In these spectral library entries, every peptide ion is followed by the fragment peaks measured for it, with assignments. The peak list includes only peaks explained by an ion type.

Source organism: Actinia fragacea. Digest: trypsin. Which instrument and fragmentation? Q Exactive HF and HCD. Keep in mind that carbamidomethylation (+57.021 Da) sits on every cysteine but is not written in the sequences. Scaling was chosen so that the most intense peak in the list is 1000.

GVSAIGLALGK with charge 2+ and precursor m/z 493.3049
mass: 129.102; rel: 1000; assignment: a2
mass: 130.086; rel: 74; assignment: y1-17
mass: 131.081; rel: 107; assignment: SA-28 internal
mass: 147.112; rel: 74; assignment: y1
mass: 157.097; rel: 328; assignment: b2
mass: 159.076; rel: 88; assignment: SA internal
mass: 204.134; rel: 230; assignment: y2
mass: 226.118; rel: 156; assignment: b3-18
mass: 242.149; rel: 103; assignment: AIG internal
mass: 244.128; rel: 69; assignment: b3
mass: 297.155; rel: 155; assignment: b4-18
mass: 315.165; rel: 71; assignment: b4
mass: 317.217; rel: 92; assignment: y3
mass: 329.181; rel: 74; assignment: SAIG internal
mass: 355.232; rel: 76; assignment: AIGL internal
mass: 388.253; rel: 118; assignment: y4
mass: 501.335; rel: 67; assignment: y5
mass: 558.358; rel: 481; assignment: y6
mass: 671.446; rel: 245; assignment: y7
mass: 742.480; rel: 106; assignment: y8
mass: 829.510; rel: 326; assignment: y9
Est. probability: 0.99

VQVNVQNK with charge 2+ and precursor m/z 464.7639
mass: 101.071; rel: 167; assignment: immonium Q
mass: 129.102; rel: 707; assignment: y1-18
mass: 130.086; rel: 96; assignment: y1-17
mass: 147.112; rel: 184; assignment: y1
mass: 200.139; rel: 156; assignment: a2
mass: 211.107; rel: 345; assignment: b2-17
mass: 228.133; rel: 855; assignment: b2
mass: 261.154; rel: 356; assignment: y2
mass: 313.186; rel: 130; assignment: VNV internal
mass: 342.176; rel: 103; assignment: QVN internal
mass: 371.202; rel: 226; assignment: y3-18
mass: 372.185; rel: 211; assignment: y3-17
mass: 389.212; rel: 219; assignment: y3
mass: 424.216; rel: 133; assignment: b4-17
mass: 441.244; rel: 88; assignment: b4
mass: 488.280; rel: 308; assignment: y4
mass: 585.293; rel: 84; assignment: y5-17
mass: 602.323; rel: 393; assignment: y5
mass: 684.369; rel: 97; assignment: y6-17
mass: 701.390; rel: 1000; assignment: y6
mass: 812.422; rel: 272; assignment: y7-17
mass: 829.449; rel: 116; assignment: y7
Est. probability: 0.99

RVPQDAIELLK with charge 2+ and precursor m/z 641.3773
mass: 102.055; rel: 178; assignment: immonium E
mass: 129.102; rel: 564; assignment: y1-18
mass: 130.086; rel: 375; assignment: y1-17
mass: 147.112; rel: 806; assignment: y1
mass: 242.186; rel: 80; assignment: y2-18
mass: 243.133; rel: 99; assignment: IE internal
mass: 260.196; rel: 342; assignment: y2
mass: 334.178; rel: 74; assignment: b6^2
mass: 373.279; rel: 162; assignment: y3
mass: 390.720; rel: 121; assignment: b7^2
mass: 455.241; rel: 188; assignment: b8^2
mass: 511.782; rel: 86; assignment: b9^2
mass: 596.312; rel: 245; assignment: b5
mass: 667.346; rel: 282; assignment: b6
mass: 686.443; rel: 91; assignment: y6
mass: 780.432; rel: 244; assignment: b7
mass: 909.474; rel: 1000; assignment: b8
mass: 994.565; rel: 159; assignment: a9
mass: 1022.557; rel: 657; assignment: b9
mass: 1026.580; rel: 99; assignment: y9
mass: 1107.644; rel: 205; assignment: y10-18
mass: 1135.641; rel: 333; assignment: b10
Est. probability: 0.99